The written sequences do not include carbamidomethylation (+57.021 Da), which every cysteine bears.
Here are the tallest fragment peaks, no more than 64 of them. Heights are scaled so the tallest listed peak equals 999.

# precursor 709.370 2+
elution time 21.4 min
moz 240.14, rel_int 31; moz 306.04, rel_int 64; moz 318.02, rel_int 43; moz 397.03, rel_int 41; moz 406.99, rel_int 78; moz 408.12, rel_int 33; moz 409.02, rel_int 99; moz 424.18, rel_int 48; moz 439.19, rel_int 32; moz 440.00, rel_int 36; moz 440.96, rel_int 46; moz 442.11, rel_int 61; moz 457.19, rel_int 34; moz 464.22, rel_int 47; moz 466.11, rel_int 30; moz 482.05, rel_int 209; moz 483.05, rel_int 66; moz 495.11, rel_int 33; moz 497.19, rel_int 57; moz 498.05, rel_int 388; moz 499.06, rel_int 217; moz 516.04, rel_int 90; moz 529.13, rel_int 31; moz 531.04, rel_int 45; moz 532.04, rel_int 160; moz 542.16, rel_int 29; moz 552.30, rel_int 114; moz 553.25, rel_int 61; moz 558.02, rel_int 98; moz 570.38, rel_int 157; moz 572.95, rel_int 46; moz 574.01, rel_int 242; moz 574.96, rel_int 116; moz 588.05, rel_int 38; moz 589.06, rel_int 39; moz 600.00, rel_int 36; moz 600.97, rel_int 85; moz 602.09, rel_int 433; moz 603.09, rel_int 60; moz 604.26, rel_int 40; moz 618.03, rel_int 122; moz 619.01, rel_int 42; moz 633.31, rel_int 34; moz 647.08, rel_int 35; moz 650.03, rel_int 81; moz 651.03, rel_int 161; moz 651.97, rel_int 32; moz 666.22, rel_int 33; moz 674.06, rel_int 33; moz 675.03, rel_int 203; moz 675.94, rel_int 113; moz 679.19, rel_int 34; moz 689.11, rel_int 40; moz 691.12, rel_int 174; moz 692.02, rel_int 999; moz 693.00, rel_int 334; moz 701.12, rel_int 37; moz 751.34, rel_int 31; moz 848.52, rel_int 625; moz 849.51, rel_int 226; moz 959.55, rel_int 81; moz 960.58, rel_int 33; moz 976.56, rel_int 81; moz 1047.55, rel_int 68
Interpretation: IGSLAQPGPYEASK
Match confidence: fairly confident
Mods: none
Elemental formula: C63H100N16O21
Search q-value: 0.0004
Organism: Homo sapiens
Neutral mass: 1416.725 Da
Order taken from the database: I1-L4, G8-K14
Ions assigned:
  240.14 b3-18
  424.18 b5-18
  552.30 b6-18
  570.38 b6
  751.34 y7
  848.52 y8
  849.51 y8 isotope
  959.55 y9-17
  960.58 y9-17 isotope
  976.56 y9
  1047.55 y10

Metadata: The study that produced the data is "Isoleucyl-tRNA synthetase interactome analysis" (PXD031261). The sample was prepared from Homo sapiens. Sample details: strain: HEK293T; material: cells; extract: anti-Flag affinity purification eluate, in-gel tryptic digest. Enzyme used for proteolysis: trypsin. Mass spectrometer Orbitrap Fusion Lumos, fragmentation CID. Low-resolution MS/MS; allow 0.5 m/z on fragment masses.